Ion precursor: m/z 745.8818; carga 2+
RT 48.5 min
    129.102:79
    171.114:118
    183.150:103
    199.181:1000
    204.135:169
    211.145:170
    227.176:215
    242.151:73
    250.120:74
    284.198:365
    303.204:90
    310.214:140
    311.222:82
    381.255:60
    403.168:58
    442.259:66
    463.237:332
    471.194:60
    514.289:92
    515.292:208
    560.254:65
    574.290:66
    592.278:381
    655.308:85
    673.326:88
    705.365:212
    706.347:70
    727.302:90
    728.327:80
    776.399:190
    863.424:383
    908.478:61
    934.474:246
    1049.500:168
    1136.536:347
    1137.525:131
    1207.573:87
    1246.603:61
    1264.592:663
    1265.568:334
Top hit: LIGASDASAIEC[+57.0215]VGK
Posterior probability: 0.99
Formula: C62H107N17O23S
Backbone bonds with an ion: 12 of 14
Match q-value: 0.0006
Peak assignments: 129.102 (y1-H2O), 171.114 (IG internal), 199.181 (a2), 204.135 (y2), 227.176 (b2), 242.151 (IGA internal), 284.198 (b3), 303.204 (y3), 403.168 (IEC[+57.0215] internal), 463.237 (y4), 560.254 (y11-NH3^2), 592.278 (y5), 705.365 (y6), 776.399 (y7), 863.424 (y8), 934.474 (y9), 1049.500 (y10), 1136.536 (y11), 1207.573 (y12), 1264.592 (y13)

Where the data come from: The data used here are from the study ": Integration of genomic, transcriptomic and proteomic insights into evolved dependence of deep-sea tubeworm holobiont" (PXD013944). Recorded for this sample: organism: Paraescarpia echinospica with endosymbiont; material: trophosome; setting: deep-sea cold seep. Protein cleavage by trypsin. Measured on LTQ Orbitrap.